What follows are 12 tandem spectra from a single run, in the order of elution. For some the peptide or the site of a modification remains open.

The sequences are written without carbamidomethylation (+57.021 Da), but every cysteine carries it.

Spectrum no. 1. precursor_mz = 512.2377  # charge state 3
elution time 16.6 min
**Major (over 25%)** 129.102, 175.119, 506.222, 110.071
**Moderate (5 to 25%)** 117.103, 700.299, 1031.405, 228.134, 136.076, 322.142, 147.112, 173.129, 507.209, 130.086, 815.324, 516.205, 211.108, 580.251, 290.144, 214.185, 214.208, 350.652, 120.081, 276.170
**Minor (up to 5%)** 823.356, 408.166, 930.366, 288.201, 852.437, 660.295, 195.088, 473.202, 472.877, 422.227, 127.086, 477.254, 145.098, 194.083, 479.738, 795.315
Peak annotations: 110.071 immonium H; 120.081 immonium F; 175.119 y1; 195.088 int GH; 211.108 b2-NH3; 228.134 b2; 276.170 int FK; 290.144 y2; 322.142 y5^2; 350.652 y6^2; 408.166 y7^2; 506.222 y4; 516.205 y9^2; 580.251 y10^2; 700.299 y6; 815.324 y7; 930.366 y8; 1031.405 y9
Call: VQFKTDDGHSEDR via the M+1 peak
Confidence in the match: 99%
Chemical formula: C63H96N20O25 | Bonds covered: 10 of 12 | Stretches of unproven order: V1-Q2, S10-E11

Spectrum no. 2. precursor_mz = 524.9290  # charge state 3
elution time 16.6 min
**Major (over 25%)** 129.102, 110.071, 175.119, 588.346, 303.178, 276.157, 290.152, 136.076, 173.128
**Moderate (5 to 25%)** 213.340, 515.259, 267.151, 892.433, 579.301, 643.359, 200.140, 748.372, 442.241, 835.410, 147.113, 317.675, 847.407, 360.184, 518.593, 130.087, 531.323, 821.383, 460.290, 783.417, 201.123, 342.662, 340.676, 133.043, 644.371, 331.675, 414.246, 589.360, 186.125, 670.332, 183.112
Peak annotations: 110.071 immonium H; 133.043 immonium C(cam); 175.119 y1; 186.125 y3-H2O^2; 290.152 b5^2; 331.675 b6-H2O^2; 340.676 b6^2; 360.184 b7-H2O^2; 414.246 a4; 442.241 b4; 460.290 y4; 518.593 parent-H2O^3; 531.323 y5; 579.301 b5; 588.346 y6; 748.372 y7; 835.410 y8; 892.433 y9
Call: ERGVHTGSCGAATLR via the M+1 peak
Confidence in the match: 99%
Chemical formula: C62H106N24O22S | Bonds covered: 9 of 14 | Stretches of unproven order: E1-V4, A12-L14

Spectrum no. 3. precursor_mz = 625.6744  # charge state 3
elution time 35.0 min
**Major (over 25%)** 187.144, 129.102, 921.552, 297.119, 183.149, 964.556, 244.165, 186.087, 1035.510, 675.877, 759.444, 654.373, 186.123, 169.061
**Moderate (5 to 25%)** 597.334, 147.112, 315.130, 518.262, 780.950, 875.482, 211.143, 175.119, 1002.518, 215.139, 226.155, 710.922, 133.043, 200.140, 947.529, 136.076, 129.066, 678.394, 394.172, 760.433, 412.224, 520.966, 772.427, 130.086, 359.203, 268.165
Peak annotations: none made
Call: unassigned

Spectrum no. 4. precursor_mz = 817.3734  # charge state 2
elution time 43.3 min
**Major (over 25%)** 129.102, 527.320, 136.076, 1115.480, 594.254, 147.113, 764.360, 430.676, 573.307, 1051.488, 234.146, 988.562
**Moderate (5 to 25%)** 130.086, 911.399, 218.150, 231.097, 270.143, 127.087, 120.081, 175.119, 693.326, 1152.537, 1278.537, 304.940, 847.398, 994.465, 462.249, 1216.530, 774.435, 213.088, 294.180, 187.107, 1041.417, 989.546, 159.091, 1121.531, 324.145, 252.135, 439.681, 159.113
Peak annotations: 120.081 immonium F; 129.102 y1-H2O; 130.086 y1-NH3; 147.113 y1; 159.113 a2; 187.107 b2; 218.150 y2; 270.143 b3-H2O; 594.254 y5; 693.326 y6; 764.360 y7; 847.398 y8-CH4SO; 911.399 y8; 994.465 y9-CH4SO; 1051.488 y10-CH4SO; 1115.480 y10; 1152.537 y11-CH4SO; 1216.530 y11
Call: VSTETGFM[+15.9949]AVCSEAK via the M+1 peak
Confidence in the match: 99%
Chemical formula: C67H109N17O26S2 | Bonds covered: 9 of 14 | Stretches of unproven order: V1-S2, T3-E4, G6-F7, C11-E13

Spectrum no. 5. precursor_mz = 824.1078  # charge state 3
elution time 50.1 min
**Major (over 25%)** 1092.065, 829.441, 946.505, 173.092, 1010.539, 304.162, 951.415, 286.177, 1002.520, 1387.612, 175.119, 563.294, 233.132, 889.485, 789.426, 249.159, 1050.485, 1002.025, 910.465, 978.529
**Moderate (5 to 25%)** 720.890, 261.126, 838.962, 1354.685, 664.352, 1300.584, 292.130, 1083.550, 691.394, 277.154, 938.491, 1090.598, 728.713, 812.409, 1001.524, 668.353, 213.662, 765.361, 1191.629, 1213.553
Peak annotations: 173.092 b2; 175.119 y1; 249.159 int IY-CO; 277.154 int IY; 286.177 b3; 292.130 int YQ; 304.162 y2; 664.352 y12^2; 720.890 y13^2; 789.426 y14^2; 812.409 y7-NH3; 829.441 y7; 838.962 y15^2; 889.485 y16^2; 946.505 y17^2; 1001.524 y18-H2O^2; 1002.025 y18-NH3^2; 1002.520 y18-NH3^2 iso1; 1010.539 y18^2; 1083.550 y9-NH3; 1092.065 y19^2
Call: TAIYQNTVHLGAVRDPTVVEER via the M+2 peak
Confidence in the match: 99%
Chemical formula: C107H174N32O35 | Bonds covered: 12 of 21 | Stretches of unproven order: T1-A2, G11-D15, P16-E20

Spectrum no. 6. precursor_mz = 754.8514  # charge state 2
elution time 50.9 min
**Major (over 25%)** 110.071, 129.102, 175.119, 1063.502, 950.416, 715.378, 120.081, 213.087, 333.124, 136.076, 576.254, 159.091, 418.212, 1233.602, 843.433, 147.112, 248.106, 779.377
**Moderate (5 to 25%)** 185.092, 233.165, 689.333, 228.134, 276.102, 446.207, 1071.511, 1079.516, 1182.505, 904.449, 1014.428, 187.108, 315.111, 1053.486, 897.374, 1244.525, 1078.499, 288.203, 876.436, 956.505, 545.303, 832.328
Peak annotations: 175.119 y1; 248.106 a2; 276.102 b2; 315.111 b3-H2O; 333.124 b3; 418.212 a4; 446.207 b4; 576.254 y5; 689.333 y6; 950.416 y8; 1063.502 y9; 1233.602 y11
Call: [+43.0058]-MTGIICTIGPSCR
Confidence in the match: 80%

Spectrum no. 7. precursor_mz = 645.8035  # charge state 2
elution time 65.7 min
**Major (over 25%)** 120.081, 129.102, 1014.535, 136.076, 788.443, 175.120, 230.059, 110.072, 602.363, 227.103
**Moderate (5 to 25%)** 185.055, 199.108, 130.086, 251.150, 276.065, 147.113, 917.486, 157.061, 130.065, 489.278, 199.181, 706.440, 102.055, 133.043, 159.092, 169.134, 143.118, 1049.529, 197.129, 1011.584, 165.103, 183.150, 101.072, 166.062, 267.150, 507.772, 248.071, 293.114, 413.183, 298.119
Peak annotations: 102.055 immonium E; 133.043 a1; 159.092 immonium W; 175.120 y1; 248.071 a2; 276.065 b2; 413.183 int PEW; 489.278 y4; 507.772 y8^2; 602.363 y5; 788.443 y6; 917.486 y7; 1014.535 y8
Call: CDPEWLNSLR via the M+1 peak
Confidence in the match: 99%
Chemical formula: C55H84N16O18S | Bonds covered: 6 of 9 | Stretches of unproven order: C1-D2, N7-L9

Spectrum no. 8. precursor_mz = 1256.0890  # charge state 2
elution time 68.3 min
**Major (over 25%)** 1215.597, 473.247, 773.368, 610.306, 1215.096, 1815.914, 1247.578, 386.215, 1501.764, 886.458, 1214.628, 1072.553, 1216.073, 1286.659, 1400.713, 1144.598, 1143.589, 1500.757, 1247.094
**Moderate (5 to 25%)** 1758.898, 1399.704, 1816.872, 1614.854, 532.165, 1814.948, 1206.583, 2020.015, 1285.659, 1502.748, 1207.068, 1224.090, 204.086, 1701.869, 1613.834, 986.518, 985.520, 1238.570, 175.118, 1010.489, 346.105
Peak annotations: none made
Call: unknown

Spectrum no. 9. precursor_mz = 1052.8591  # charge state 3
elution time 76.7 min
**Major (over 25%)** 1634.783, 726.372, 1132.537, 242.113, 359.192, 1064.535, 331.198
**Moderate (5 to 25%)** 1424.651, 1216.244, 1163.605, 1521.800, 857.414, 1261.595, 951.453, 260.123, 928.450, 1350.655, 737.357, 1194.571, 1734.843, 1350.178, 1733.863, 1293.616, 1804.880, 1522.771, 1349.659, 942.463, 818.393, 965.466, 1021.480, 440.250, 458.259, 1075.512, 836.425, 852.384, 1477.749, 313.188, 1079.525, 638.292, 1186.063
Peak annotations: 242.113 b3-H2O; 260.123 b3; 331.198 a4; 359.192 b4; 440.250 b5-H2O; 458.259 b5; 726.372 y6; 857.414 y7; 928.450 y8; 1075.512 y9; 1132.537 y10; 1186.063 y22^2; 1261.595 y11; 1349.659 y25^2; 1424.651 y12; 1521.800 b16; 1634.783 y14; 1733.863 y15; 1804.880 y16
Call: TTGVVLDVGDGVTHAVPIYEGFAMPHSVMR via the M+1 peak
Confidence in the match: 90%
Chemical formula: C140H219N37O42S2 | Bonds covered: 14 of 29 | Stretches of unproven order: T1-G3, L6-V8, G9-H14, P17-I18, P25-R30

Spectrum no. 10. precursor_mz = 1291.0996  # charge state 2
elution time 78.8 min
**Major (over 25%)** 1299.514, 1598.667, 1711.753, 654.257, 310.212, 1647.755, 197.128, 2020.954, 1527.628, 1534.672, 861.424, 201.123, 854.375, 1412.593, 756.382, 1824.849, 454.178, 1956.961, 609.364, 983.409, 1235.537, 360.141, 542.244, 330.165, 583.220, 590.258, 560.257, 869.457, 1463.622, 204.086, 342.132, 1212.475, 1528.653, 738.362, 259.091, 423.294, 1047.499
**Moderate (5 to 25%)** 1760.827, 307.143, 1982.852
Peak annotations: 197.128 int PV; 201.123 b2; 259.091 int EE; 307.143 y2; 310.212 int PVI; 330.165 b3; 342.132 int EET-H2O; 360.141 int EET; 423.294 int PVII; 454.178 y3; 542.244 b5-H2O; 560.257 b5; 583.220 y4; 590.258 y5-CH4SO; 609.364 int PVIIAD; 654.257 y5; 738.362 b7-H2O; 756.382 b7; 854.375 y7; 869.457 b8; 983.409 y8; 1212.475 y10; 1299.514 y11; 1412.593 y12; 1463.622 y13-CH4SO; 1527.628 y13; 1534.672 y14-CH4SO; 1598.667 y14; 1647.755 y15-CH4SO; 1711.753 y15; 1760.827 y16-CH4SO; 1824.849 y16; 1956.961 y18-CH4SO; 2020.954 y18
Call: SLEETPVIIADISNDESIAEM[+15.9949]CK via the M+1 peak
Confidence in the match: 90%
Chemical formula: C107H178N26O43S2 | Bonds covered: 16 of 22 | Stretches of unproven order: S1-L2, E4-T5, P6-V7, N14-D15, S17-I18, C22-K23

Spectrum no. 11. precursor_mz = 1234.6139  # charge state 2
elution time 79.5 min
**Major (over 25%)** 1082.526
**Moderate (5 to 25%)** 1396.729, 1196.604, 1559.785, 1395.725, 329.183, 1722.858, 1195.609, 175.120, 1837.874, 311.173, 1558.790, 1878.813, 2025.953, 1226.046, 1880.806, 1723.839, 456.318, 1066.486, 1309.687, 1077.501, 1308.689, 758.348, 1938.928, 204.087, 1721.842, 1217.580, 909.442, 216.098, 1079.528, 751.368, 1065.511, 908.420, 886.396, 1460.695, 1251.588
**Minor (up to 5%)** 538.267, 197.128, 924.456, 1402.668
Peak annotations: 175.120 y1; 197.128 int PV; 216.098 int SQ; 311.173 b3-H2O; 329.183 b3; 538.267 y4; 758.348 y6; 886.396 y7; 908.420 b8; 1065.511 y9-NH3; 1082.526 y9; 1195.609 y10; 1196.604 y10 iso1; 1308.689 y11; 1309.687 y11 iso1; 1395.725 y12; 1396.729 y12 iso1; 1558.790 y13; 1559.785 y13 iso1; 1721.842 y14; 1722.858 y14 iso1
Call: ISQLSTDYYSLIPVQGYAYER via the M+2 peak
Confidence in the match: 99%
Chemical formula: C113H168N26O36 | Bonds covered: 11 of 20 | Stretches of unproven order: I1-Q3, L4-D7, P13-V14, G16-Y17, A18-E20

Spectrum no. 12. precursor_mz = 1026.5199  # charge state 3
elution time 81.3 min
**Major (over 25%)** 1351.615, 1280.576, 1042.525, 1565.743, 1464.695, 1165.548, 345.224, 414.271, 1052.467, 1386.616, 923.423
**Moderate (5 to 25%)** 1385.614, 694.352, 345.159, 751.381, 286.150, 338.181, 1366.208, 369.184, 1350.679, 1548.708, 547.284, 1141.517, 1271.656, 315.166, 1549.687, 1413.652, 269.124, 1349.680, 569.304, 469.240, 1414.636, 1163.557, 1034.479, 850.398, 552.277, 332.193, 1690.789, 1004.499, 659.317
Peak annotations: 345.159 b3; 414.271 y4; 850.398 b8; 1042.525 y9; 1163.557 b11; 1271.656 y11; 1690.789 b16
Call: ALCPEAAHALELVEADLTKPESWEPAVK via the M+3 peak
Confidence in the match: 90%
Chemical formula: C137H216N34O44S | Bonds covered: 7 of 27 | Stretches of unproven order: A1-C3, P4-H8, A9-E11, L12-D16, T18-K19, P20-E24, P25-K28

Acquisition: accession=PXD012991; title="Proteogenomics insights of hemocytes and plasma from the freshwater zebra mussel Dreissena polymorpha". Source species: Dreissena polymorpha. Proteogenomic study of zebra mussel hemolymph combining RNA-seq-derived protein databases with shotgun proteomics to discover immune proteins in hemocytes and plasma. Four hemolymph-derived protein samples were analysed. Proteins were subjected to digestion with trypsin. For these measurements the instrument was Q Exactive.